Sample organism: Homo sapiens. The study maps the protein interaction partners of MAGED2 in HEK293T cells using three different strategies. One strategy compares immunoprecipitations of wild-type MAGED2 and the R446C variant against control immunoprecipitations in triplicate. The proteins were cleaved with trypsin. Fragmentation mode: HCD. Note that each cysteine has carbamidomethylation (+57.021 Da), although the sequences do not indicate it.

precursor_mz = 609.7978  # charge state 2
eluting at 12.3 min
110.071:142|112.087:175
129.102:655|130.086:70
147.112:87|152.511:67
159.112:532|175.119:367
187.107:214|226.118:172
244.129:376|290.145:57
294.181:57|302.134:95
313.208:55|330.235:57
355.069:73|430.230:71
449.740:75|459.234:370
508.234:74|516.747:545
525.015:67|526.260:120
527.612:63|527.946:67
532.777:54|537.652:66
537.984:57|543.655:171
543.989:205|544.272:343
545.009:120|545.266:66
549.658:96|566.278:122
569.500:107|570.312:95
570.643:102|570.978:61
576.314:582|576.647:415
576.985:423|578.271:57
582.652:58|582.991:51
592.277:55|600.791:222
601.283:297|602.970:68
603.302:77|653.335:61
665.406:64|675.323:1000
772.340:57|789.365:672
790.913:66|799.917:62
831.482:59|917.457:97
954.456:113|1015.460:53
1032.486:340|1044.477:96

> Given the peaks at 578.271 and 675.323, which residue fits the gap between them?
The separation is 97.052, consistent with proline (P) at residue mass 97.053.

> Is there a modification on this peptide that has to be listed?
No, there is none to report.

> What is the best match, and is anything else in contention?
SVDKNPCKDR (secure)

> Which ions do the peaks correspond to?
112.087 = Imm-R-NH3, 159.112 = a2, 175.119 = y1, 187.107 = b2, 244.129 = DK internal, 290.145 = y2, 302.134 = b3, 430.230 = b4, 459.234 = y7^2, 508.234 = y8-NH3^2, 516.747 = y8^2, 526.260 = b5-H2O, 544.272 = b5, 566.278 = y9^2, 578.271 = y4, 600.791 = p-H2O^2, 601.283 = p-NH3^2, 675.323 = y5, 772.340 = y6-NH3, 789.365 = y6, 917.457 = y7, 1015.460 = y8-NH3, 1032.486 = y8, 1044.477 = b9

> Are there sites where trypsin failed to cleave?
The sequence shows 2: after K4 and K8.

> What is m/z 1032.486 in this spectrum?
m/z 1032.486: y8, the last 8 residues (DKNPCKDR), charge 1+.